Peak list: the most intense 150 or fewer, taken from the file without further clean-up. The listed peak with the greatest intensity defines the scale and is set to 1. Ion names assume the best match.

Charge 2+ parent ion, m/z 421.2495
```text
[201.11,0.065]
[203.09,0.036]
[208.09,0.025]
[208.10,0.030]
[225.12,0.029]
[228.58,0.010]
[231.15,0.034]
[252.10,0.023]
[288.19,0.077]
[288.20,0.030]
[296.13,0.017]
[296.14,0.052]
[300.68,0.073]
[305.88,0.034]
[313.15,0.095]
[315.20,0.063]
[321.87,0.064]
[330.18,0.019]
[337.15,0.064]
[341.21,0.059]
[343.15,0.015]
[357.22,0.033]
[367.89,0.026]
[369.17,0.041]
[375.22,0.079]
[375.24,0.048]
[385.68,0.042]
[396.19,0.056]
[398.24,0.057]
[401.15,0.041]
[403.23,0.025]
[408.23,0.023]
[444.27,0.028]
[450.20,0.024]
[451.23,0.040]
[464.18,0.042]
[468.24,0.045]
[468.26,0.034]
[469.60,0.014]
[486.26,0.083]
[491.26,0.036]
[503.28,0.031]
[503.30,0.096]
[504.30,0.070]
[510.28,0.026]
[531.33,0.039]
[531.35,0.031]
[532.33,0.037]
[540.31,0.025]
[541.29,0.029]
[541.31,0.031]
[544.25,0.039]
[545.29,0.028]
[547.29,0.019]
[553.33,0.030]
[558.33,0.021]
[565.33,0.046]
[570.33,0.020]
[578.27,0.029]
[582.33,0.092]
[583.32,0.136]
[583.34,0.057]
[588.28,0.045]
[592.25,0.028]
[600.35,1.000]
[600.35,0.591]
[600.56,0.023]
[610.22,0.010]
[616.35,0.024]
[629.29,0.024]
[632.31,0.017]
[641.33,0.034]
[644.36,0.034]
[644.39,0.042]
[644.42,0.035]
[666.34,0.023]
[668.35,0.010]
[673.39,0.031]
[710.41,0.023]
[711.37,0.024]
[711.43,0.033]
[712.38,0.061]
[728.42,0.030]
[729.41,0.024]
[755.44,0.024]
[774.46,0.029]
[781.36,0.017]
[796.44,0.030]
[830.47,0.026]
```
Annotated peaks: 225.12 b2-NH3, 288.20 y2, 300.68 y5++, 375.24 y3, 486.26 y4-NH3, 503.30 y4, 582.33 y5-H2O, 583.32 y5-NH3, 600.35 y5, 710.41 y6-H2O, 711.37 y6-NH3, 728.42 y6
Proposed peptides:
1. IQPQSIR (confidence 99%)
Mods: none
Molecular formula: C36H64N12O11
Calculated monoisotopic mass: 840.4818 Da
Matched intensity: 34%
Source protein: Multifunctional fusion protein (secF, Q57CH6)
Location: 86-92
Protein's organism: Brucella abortus

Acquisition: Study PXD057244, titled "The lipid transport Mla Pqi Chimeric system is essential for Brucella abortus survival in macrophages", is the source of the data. The sample originates from Brucella abortus. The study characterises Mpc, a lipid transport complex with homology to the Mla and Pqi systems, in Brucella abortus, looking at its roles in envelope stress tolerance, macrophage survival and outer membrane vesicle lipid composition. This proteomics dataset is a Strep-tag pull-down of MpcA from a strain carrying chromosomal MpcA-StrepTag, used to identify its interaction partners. Sample details: material: cell lysate; extract: Strep-tag affinity pull-down of MpcA (MagStrep XT beads). The protease used was trypsin. Data acquired on timsTOF Pro.